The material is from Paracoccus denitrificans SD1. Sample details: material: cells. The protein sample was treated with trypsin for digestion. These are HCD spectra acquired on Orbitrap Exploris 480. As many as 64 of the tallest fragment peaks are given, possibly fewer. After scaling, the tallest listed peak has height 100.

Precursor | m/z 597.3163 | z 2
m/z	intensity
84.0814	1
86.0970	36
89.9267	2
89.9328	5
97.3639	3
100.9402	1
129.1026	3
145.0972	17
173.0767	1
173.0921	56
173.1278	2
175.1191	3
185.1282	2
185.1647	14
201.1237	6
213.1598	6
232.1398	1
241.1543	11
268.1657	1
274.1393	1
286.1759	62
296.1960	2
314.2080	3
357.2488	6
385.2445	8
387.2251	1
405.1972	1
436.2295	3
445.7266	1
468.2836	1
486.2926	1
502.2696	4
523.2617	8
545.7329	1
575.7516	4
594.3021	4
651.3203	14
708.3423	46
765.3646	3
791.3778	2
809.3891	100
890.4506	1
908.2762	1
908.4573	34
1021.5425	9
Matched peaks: 809.3891 [y9] | 286.1759 [b3] | 173.0921 [b2] | 708.3423 [y8] | 86.0970 [imm(L/I)] | 908.4573 [y10] | 145.0972 [a2] | 185.1647 [int LV-28] | 651.3203 [y7] | 1021.5425 [y11] | 523.2617 [y5] | 385.2445 [b4] | 201.1237 [int VT] | 357.2488 [a4] | 213.1598 [int LV] | 502.2696 [y11-18^2+] | 594.3021 [y6] | 175.1191 [y1] | 314.2080 [int LVT] | 436.2295 [y4] | 791.3778 [y9-18] | 296.1960 [int LVT-18] | 185.1282 [int AL] | 173.1278 [int VT-28] | 405.1972 [y9^2+] | 268.1657 [b3-18] | 890.4506 [y10-18] | 445.7266 [y10-18^2+] | 468.2836 [b5-18] | 232.1398 [y2] | 486.2926 [b5]
Candidate: TALVTGGASGFGR
Est. probability: 0.99
Calculated monoisotopic mass: 1192.6200 Da; Precursor error: -1.7 ppm; Matched intensity: 92%; Bond coverage: 10 of 12; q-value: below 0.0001; Protein match: Short-chain dehydrogenase/reductase SDR (Pden_1255, A1B1G6); Precursor neutral mass: 1192.618 Da; Residues whose order the peaks leave open: T1-A2, G10-F11